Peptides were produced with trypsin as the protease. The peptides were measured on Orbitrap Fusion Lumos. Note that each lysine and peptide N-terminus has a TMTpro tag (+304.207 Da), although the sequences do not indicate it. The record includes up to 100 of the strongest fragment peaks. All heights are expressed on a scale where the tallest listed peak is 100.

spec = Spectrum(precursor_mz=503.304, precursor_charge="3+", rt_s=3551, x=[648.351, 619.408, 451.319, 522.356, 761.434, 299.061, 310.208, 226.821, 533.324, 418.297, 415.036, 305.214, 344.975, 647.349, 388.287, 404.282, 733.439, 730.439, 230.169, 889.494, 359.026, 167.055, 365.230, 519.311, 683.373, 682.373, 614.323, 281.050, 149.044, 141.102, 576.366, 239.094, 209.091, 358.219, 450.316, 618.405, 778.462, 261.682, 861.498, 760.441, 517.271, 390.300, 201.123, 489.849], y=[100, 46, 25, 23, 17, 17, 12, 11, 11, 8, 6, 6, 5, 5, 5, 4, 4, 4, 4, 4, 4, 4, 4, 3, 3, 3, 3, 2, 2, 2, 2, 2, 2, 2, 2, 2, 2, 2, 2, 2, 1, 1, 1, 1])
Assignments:
mz,ion
261.682,y2++
305.214,intact tag
310.208,y3++
390.300,a1+
418.297,b1+
451.319,y1+
522.356,y2+
533.324,b2+
619.408,y3+
648.351,b3+
730.439,y4-NH3+
733.439,a4+
761.434,b4+
861.498,a5+
889.494,b5+
Hits:
- LDDIQPAK (99%)
Mods: only the fixed ones | Elemental formula: C55[13C]14H116N12[15N]4O20 | Theoretical neutral mass: 1506.8903 Da | Share of listed intensity explained: 71% | Backbone bonds with an ion: 7 of 7 | Precursor neutral mass: 1506.890 Da